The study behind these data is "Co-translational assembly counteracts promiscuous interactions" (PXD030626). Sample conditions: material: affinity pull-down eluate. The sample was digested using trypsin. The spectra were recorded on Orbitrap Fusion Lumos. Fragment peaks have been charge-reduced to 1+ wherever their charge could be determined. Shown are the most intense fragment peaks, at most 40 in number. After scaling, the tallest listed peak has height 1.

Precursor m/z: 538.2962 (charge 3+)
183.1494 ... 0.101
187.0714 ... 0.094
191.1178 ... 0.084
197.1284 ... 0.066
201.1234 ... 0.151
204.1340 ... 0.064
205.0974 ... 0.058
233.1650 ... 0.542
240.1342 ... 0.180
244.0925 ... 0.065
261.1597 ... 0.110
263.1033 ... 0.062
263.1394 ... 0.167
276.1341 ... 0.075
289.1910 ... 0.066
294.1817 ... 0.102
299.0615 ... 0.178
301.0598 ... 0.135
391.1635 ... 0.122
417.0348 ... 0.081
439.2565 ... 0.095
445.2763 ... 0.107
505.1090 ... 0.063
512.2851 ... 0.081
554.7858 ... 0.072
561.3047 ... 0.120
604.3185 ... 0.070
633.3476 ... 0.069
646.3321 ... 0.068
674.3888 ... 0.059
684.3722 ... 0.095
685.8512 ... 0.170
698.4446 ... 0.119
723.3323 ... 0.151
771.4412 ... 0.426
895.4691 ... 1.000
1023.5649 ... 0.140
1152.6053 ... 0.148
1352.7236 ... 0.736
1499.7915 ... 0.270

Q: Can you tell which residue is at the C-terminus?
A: K (lysine).

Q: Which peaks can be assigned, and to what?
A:
y2 +FK	294.18
y5 +LNY	684.37
y7 +PN	895.47
y8 +K	1023.56
y8^2	512.29
y9 +E	1152.61
y10^2 +L	633.35
y11 +S	1352.72
y12 +F	1499.79
b2 +LF	261.16
a2	233.17
internal SL	201.12

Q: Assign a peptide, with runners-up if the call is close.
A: {"LFSLEKPNLNYFK": "99%"}